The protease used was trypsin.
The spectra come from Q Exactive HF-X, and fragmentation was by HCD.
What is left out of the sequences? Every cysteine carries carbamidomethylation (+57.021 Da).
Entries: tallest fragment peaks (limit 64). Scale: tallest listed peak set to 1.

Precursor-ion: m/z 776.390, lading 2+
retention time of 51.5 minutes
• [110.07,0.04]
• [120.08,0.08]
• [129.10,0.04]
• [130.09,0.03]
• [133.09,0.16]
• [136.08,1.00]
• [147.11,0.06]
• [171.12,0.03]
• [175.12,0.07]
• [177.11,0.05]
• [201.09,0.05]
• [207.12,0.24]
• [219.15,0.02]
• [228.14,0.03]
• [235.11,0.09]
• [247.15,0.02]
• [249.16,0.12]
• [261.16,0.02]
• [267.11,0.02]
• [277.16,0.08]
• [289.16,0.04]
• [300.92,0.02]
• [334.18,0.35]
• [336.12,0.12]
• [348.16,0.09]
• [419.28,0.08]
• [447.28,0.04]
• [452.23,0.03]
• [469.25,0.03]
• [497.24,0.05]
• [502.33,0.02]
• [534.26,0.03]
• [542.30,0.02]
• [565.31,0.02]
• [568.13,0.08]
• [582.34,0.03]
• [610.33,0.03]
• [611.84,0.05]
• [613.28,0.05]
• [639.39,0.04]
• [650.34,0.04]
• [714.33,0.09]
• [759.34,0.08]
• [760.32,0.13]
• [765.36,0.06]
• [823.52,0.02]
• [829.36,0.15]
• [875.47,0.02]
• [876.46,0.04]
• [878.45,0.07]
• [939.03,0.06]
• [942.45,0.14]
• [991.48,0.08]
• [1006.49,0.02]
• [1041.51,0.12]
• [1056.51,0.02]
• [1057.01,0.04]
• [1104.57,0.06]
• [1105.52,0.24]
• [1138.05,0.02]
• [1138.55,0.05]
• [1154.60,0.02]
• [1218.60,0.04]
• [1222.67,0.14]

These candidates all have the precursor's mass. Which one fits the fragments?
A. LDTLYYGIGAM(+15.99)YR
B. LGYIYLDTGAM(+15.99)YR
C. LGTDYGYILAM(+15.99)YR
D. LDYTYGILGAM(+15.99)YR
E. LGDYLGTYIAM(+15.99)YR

Choice B (LGYIYLDTGAM(+15.99)YR). The b and y ion matches total 2 for A, 10 for B, 2 for C, 2 for D and 2 for E.

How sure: firm, 99%
Interpreted peaks: imm. Y (136.08), b(2) (171.12), y(1) (175.12), int. YI-CO (249.16), int. YI (277.16), b(3) (334.18), int. GYIY (497.24), a(5) (582.34), b(5) (610.33), y(5) (613.28), y(6)-CH4SO (650.34), y(6) (714.33), y(7)-CH4SO (765.36), y(7) (829.36), y(8)-CH4SO (878.45), y(8) (942.45), y(9)-CH4SO (1041.51), y(9) (1105.52), y(10)-CH4SO (1154.60), y(10) (1218.60)